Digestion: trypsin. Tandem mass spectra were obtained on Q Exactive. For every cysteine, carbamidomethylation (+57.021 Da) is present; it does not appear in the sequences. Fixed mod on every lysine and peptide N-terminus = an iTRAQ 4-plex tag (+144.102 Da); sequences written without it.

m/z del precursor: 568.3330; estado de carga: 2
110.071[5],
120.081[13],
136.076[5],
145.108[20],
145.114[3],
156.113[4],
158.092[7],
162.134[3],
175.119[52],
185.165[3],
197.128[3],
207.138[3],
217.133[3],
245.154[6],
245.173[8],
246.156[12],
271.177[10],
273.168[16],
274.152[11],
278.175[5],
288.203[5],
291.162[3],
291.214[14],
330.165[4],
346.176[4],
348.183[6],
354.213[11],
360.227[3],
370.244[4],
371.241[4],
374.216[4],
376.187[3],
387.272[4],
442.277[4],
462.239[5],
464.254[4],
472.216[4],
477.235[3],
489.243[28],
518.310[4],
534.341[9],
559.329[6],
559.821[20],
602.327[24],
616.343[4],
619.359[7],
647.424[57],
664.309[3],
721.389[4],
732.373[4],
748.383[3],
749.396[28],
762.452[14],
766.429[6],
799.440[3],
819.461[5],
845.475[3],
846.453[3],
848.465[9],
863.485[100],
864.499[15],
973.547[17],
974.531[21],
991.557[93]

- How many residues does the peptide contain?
  It contains 8 residues.

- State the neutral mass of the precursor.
  1134.651 Da, the result of (m/z minus 1.00728) times 2.

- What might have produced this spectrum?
  QTDLFVLR
P(correct): 99%
Not ruled out: none found

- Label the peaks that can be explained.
  120.08: imm. F | 145.11: intact tag | 158.09: y1-NH3 | 175.12: y1 | 245.17: a1 | 271.18: y2-NH3 | 273.17: b1 | 288.20: y2 | 330.17: int. TDL | 360.23: int. LFV | 370.24: y3-NH3 | 374.22: b2 | 376.19: int. DLF | 387.27: y3 | 472.22: b3-NH3 | 477.24: int. TDLF | 489.24: b3 | 534.34: y4 | 559.33: p-H2O++ | 559.82: p-NH3++ | 602.33: b4 | 647.42: y5 | 732.37: b5-NH3 | 749.40: b5 | 762.45: y6 | 848.47: b6

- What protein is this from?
  T-cell immunomodulatory protein (Itfg1, Q99KW9), residues 60 to 67.

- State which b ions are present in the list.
  b1, b2, b3, b4, b5 and b6.

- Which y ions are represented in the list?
  y1, y2, y3, y4, y5 and y6.

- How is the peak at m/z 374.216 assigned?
  Assignment for m/z 374.216: b2, i.e. the first 2 residues (QT), charge 1+.